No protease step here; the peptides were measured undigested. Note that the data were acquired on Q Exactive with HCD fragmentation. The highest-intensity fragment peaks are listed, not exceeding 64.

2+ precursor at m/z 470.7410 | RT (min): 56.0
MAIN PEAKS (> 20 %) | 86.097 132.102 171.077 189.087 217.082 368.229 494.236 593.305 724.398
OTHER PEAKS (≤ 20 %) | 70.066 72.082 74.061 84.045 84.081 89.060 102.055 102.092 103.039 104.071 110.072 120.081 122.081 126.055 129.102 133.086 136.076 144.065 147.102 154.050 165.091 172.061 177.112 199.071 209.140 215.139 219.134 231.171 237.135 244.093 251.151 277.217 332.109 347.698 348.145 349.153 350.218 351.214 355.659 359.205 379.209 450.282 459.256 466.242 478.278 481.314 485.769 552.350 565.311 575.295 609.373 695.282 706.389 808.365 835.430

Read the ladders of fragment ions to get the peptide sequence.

Taking the precursor at m/z 470.7410 with its charge of 2+, we get a neutral mass of 939.467 Da.

The y series goes from the C-terminus, and its starting value is water plus a proton (19.018):
y1 132.102: +113.084 = L/I
y2 231.171: +99.069 = V
y3 368.229: +137.058 = H
y4 481.314: +113.085 = L/I
y5 552.350: +71.036 = A
y6 609.373: +57.023 = G
y7 724.398: +115.025 = D
Gap between the last y ion and the whole peptide (MH+): 216.08 = maybe C + L/I, or D + T, or E + S; order not shown

b series, read from the N-terminus, starting from a proton (1.007):
b2 217.082: +216.075 = maybe C + L/I, or D + T, or E + S; order not shown
b3 332.109: +115.027 = D

Putting the steps together: (216.075 Da)DGALHVL. This is not a full sequence. L stands for leucine or isoleucine, which have the same mass.

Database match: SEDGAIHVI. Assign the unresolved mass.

216.075 = SE (calculated 216.075)
Peptide mass: 939.466 Da (calculated).

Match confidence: 99%
Interpreted peaks: 132.102 [y1+ +I], 231.171 [y2+ +V], 368.229 [y3+ +H], 481.314 [y4+ +I], 552.350 [y5+ +A], 609.373 [y6+ +G], 724.398 [y7+ +D], 217.082 [b2+ +SE], 332.109 [b3+ +D], 355.659 [b7++], 350.218 [y3-H2O+], 706.389 [y7-H2O+], 835.430 [y8-H2O+], 199.071 [b2-H2O+], 189.087 [a2+], 209.140 [int. HV-CO], 237.135 [int. HV], 244.093 [int. DGA], 251.151 [int. IH], 379.209 [int. GAIH], 72.082 [imm V], 84.045 [imm E-H2O], 86.097 [imm L/I], 102.055 [imm E], 110.072 [imm H]